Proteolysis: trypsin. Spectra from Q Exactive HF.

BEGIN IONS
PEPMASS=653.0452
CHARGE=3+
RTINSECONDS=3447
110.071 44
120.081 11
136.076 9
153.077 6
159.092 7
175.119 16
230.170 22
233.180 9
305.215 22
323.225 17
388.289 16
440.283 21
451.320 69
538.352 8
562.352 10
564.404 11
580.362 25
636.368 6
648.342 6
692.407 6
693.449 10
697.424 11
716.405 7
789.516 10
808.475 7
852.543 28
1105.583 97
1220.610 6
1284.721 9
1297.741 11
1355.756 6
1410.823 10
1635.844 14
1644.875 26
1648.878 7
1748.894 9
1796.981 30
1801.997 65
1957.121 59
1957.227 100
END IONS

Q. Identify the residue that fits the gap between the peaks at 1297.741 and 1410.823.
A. The gap equals 113.082 and corresponds to leucine or isoleucine (L/I), which has a residue mass of 113.084.

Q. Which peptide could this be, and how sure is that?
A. [TMTpro]-K[TMTpro]DPYANLMLQR
P(correct): 0.99

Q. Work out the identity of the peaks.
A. {"imm(Y)": 136.076, "y1": 175.119, "whole tag": 305.215, "b2": 852.543, "y9": 1105.583, "y10": 1220.610, "b6": 1297.741, "b7": 1410.823, "prec": 1957.121}

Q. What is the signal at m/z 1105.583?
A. m/z 1105.583 is due to y9, that is, the last 9 residues (PYANLMLQR), charge 1+.